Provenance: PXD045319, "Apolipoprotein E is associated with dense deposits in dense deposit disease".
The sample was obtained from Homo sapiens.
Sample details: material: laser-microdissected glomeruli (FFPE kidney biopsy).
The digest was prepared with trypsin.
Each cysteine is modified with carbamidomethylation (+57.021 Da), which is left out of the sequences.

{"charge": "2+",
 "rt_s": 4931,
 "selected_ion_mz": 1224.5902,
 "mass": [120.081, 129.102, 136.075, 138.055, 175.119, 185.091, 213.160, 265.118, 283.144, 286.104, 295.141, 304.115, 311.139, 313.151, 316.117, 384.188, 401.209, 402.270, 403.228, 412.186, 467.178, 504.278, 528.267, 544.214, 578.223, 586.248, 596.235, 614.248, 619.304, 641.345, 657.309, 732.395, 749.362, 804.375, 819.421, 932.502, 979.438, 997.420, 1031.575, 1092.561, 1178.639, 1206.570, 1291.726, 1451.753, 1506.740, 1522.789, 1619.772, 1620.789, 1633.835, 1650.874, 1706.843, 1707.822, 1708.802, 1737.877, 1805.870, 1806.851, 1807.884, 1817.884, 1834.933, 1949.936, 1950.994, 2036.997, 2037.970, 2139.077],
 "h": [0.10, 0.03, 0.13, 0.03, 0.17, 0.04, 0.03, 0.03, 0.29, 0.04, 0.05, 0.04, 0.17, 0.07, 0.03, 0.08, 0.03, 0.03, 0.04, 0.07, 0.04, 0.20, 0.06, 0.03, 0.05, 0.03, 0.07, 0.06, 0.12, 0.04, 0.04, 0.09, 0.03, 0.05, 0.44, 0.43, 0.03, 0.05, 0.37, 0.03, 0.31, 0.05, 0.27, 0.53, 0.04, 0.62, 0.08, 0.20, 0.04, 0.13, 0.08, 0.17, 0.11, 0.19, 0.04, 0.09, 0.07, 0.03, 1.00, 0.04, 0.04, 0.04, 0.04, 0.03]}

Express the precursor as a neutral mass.
Result 2447.166 Da; calc: (m/z − 1.00728) × 2.

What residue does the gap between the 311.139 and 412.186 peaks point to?
A residue mass of 101.048, that of threonine (T), matches the observed gap of 101.047.

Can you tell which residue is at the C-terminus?
Arginine (R).

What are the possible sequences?
#1 FYTSDPSQACLFVLSLDTLDR (secure)

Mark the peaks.
immonium F: 120.08
immonium Y: 136.08
y1: 175.12
PS internal: 185.09
VL internal: 213.16
YT internal: 265.12
a2: 283.14
TSD-H2O internal: 286.10
PSQ-H2O internal: 295.14
TSD internal: 304.12
b2: 311.14
PSQ internal: 313.15
a3: 384.19
y3: 403.23
b3: 412.19
YTSD internal: 467.18
y4: 504.28
a5: 586.25
b5-H2O: 596.24
b5: 614.25
y5: 619.30
y6: 732.40
y7: 819.42
y8: 932.50
b9: 997.42
y9: 1031.58
y10: 1178.64
y11: 1291.73
y12: 1451.75
y13: 1522.79
y14-NH3: 1633.84
y15: 1737.88
y16: 1834.93
y18: 2037.00

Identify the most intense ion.
The m/z 1834.933 peak is y16, meaning the last 16 residues (PSQACLFVLSLDTLDR), charge 1+.